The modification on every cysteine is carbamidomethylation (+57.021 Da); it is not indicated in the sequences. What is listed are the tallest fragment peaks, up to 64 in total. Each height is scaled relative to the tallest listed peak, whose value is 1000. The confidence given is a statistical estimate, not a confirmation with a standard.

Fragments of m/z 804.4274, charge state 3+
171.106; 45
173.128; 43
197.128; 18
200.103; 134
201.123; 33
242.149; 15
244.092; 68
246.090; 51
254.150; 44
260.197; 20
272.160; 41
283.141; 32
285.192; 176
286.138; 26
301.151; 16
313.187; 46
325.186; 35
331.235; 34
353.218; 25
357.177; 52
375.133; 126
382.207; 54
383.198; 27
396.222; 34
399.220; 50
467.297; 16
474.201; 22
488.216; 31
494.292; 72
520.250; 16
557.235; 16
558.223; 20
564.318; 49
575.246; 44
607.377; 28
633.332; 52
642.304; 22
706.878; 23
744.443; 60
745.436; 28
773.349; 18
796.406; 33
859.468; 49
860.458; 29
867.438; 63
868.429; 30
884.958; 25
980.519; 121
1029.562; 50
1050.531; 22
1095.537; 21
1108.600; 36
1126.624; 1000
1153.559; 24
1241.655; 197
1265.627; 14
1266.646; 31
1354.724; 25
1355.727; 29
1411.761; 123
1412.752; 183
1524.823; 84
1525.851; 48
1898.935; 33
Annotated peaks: 173.128 int. TV-CO | 200.103 b(3) | 201.123 int. TV | 242.149 int. AGI | 244.092 int. NE | 246.090 int. MN | 254.150 int. GIT-H2O | 260.197 y(2) | 272.160 int. GIT | 285.192 a(4) | 286.138 int. GLD | 313.187 b(4) | 331.235 y(3) | 357.177 int. NEI | 375.133 int. MNE | 396.222 b(5)-H2O | 399.220 int. IGLD | 474.201 int. VMNE | 488.216 int. MNEI | 494.292 y(4) | 520.250 int. PGIDH | 607.377 y(5) | 633.332 int. PGIDHL | 744.443 y(6) | 859.468 y(7) | 1029.562 y(9) | 1108.600 y(10)-H2O | 1126.624 y(10) | 1241.655 y(11) | 1354.724 y(12) | 1355.727 y(12) isotope | 1411.761 y(13) | 1524.823 y(14) | 1898.935 y(17)
Sequences that fit:
- AAGITVMNEIGLDPGIDHLYAIK: 99%
Modified residues: none; Calculated monoisotopic mass: 2410.2566 Da; Precursor error: +1.5 ppm; Explained intensity: 72%; Source protein: Saccharopine dehydrogenase [NADP(+), L-glutamate-forming] (SMACR_02595, A0A8S9A061); Location: 107-129; Species: Sordaria macrospora; Residues the ladder does not order: A1-G3, T5-V6, M7-E9, G15-I16, I22-K23

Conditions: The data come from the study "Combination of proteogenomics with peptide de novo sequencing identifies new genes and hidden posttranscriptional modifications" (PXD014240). Biological source: Sordaria macrospora. The sample was digested using trypsin.